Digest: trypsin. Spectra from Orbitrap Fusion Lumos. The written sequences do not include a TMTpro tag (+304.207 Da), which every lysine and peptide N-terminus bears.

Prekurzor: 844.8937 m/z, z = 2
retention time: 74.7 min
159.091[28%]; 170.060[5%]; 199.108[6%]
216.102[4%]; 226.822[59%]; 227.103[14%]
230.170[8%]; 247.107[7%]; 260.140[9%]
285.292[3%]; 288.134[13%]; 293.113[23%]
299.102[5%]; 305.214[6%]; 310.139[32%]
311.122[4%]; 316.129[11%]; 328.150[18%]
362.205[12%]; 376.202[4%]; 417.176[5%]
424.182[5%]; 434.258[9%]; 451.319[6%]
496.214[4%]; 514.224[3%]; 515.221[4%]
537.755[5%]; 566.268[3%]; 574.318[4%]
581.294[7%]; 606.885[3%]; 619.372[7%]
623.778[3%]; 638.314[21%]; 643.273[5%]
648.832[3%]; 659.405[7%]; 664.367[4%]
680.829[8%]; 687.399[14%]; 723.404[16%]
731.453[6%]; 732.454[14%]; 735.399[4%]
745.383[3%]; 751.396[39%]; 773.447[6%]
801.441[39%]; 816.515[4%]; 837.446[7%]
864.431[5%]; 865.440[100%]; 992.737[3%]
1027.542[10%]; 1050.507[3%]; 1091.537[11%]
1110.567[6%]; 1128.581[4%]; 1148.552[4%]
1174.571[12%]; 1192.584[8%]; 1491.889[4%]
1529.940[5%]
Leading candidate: EM(ox)GINPETWEY - 99%
PTMs: oxidation on M2
Calculated mass: 1687.7724 Da
Mass error: +0.2 ppm
Cleavages seen: 8 of 10
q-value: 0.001
Observed mass: 1687.773 Da
Residues whose order the peaks leave open: P6-E7, E10-Y11
Annotation:
159.091 → immonium W
293.113 → y(2)-H2O
305.214 → whole tag
310.139 → internal-PET-H2O
311.122 → y(2)
328.150 → internal-PET
417.176 → internal-ETW
434.258 → b(1)
574.318 → b(3)-CH4SO
581.294 → b(2)
638.314 → b(3)
643.273 → internal-PETWE
687.399 → b(4)-CH4SO
723.404 → a(4)
751.396 → b(4)
801.441 → b(5)-CH4SO
837.446 → a(5)
865.440 → b(5)
1027.542 → b(7)-CH4SO
1091.537 → b(7)
1128.581 → b(8)-CH4SO
1174.571 → b(8)-H2O
1192.584 → b(8)